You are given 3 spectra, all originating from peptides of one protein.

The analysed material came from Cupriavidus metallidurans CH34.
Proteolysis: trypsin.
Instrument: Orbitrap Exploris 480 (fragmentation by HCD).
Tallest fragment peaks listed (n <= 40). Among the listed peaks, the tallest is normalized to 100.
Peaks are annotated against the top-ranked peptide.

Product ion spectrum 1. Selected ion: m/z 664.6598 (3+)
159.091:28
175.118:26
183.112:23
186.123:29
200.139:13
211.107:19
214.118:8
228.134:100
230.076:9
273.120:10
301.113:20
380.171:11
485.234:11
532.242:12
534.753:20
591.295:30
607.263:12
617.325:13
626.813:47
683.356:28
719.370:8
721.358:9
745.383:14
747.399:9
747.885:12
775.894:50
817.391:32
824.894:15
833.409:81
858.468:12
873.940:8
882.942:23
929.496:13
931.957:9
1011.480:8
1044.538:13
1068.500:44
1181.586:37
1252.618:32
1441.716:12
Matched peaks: 159.091 imm W, 175.118 y1, 200.139 a3, 228.134 b3, 532.242 b9++, 591.295 y10++, 617.325 y5, 721.358 y12++, 745.383 y6, 858.468 y7, 929.496 y8, 1044.538 y9, 1181.586 y10, 1441.716 y12
Leading candidate: GAVWHPYHN[+0.9840]ALQEELAR, confident, 99%

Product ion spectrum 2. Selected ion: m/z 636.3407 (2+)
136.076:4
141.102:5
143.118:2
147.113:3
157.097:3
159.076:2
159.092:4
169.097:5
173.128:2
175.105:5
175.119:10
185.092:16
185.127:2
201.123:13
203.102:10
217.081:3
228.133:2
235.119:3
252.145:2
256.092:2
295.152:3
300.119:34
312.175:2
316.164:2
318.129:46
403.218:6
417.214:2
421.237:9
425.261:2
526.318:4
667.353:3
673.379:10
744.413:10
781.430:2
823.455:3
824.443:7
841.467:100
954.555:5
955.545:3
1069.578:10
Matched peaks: 141.102 PA-CO internal, 169.097 PA internal, 175.105 a2, 175.119 y1, 185.092 b2-H2O, 203.102 b2, 217.081 TD internal, 295.152 y2-NH3, 300.119 b3-H2O, 312.175 y2, 316.164 PAF internal, 318.129 b3, 417.214 PAFT internal, 421.237 y7++, 425.261 y3, 667.353 PAFTLH internal, 673.379 y5, 744.413 y6, 823.455 y7-H2O, 824.443 y7-NH3, 841.467 y7, 954.555 y8, 1069.578 y9
Leading candidate: TTDIPAFTLHR, confident, 99%

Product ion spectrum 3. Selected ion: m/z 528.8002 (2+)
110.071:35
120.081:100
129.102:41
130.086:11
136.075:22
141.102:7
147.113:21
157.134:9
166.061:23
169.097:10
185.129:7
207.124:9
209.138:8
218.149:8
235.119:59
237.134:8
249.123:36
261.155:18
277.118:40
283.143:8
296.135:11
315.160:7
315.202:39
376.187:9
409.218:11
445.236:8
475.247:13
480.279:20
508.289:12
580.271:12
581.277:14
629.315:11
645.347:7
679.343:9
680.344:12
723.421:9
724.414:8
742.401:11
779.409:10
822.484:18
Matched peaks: 110.071 imm H, 129.102 y1-H2O, 130.086 y1-NH3, 147.113 y1, 207.124 a2, 218.149 y2, 235.119 b2, 296.135 GTH internal, 315.160 b6++, 315.202 y3, 409.218 GTHL internal, 480.279 y9++, 629.315 b6, 723.421 y7, 742.401 b7, 822.484 y8
Leading candidate: PHVGTHLPAK, confident, 99%

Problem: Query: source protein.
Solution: N-Formylglutamate amidohydrolase (hutG1, Q1LJF3).

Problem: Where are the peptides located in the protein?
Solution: TTDIPAFTLHR (4-14), PHVGTHLPAK (24-33), GAVWHPYHNALQEELAR (125-141).

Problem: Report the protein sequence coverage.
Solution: covered=38; length=271 residues; coverage=14%